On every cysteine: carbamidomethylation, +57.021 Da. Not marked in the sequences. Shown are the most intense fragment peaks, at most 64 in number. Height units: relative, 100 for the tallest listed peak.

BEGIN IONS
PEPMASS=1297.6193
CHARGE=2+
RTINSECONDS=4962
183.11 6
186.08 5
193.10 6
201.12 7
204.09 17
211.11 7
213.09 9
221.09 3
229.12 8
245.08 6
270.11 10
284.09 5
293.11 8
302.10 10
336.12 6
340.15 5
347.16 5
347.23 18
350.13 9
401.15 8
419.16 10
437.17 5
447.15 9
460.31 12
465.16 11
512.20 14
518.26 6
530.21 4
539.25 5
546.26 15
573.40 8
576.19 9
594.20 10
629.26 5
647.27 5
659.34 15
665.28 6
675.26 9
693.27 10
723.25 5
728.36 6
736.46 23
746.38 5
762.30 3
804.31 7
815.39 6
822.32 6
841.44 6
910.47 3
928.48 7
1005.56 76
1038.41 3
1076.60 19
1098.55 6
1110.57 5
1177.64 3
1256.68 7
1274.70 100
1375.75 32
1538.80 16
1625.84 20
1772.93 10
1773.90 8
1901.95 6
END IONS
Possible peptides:
1. EVEDGYEFSYTPTAPGDYLISIK (high)
Mods: none | Calculated monoisotopic mass: 2593.2112 Da | Mass error: +5.0 ppm | Bonds covered: 15 of 22 | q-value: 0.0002 | Protein: Uncharacterized protein (DPMN_118122, A0A9D4JN80) | Protein positions: 3672-3694 | Observed mass: 2593.224 Da | Order not fixed by the main ion series: E1-V2, E3-G5, P15-D17, S21-K23
Fragment annotation:
1274.70	y12
1005.56	y9
1375.75	y13
736.46	y6
1625.84	y15
1076.60	y10
347.23	y3
1538.80	y14
546.26	internal-PGDYL
659.34	internal-PGDYLI
512.20	b5-H2O
460.31	y4
465.16	internal-EDGY
693.27	b6
270.11	internal-PGD
302.10	internal-EDG
675.26	b6-H2O
350.13	internal-GYE
293.11	internal-YE
229.12	b2
573.40	y5
201.12	a2
1256.68	y12-H2O
804.31	b7-H2O
211.11	b2-H2O
665.28	a6
336.12	internal-DGY
1901.95	y17
245.08	internal-ED
822.32	b7
193.10	internal-GY-CO
284.09	internal-EDG-H2O
539.25	internal-PTAPGD
340.15	b3-H2O
530.21	b5
1177.64	y11
1038.41	b9-H2O
221.09	internal-GY

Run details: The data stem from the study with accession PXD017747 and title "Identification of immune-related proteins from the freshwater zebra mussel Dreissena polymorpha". Origin (species): Dreissena polymorpha. Enzyme used for proteolysis: trypsin. Recorded on Q Exactive HF.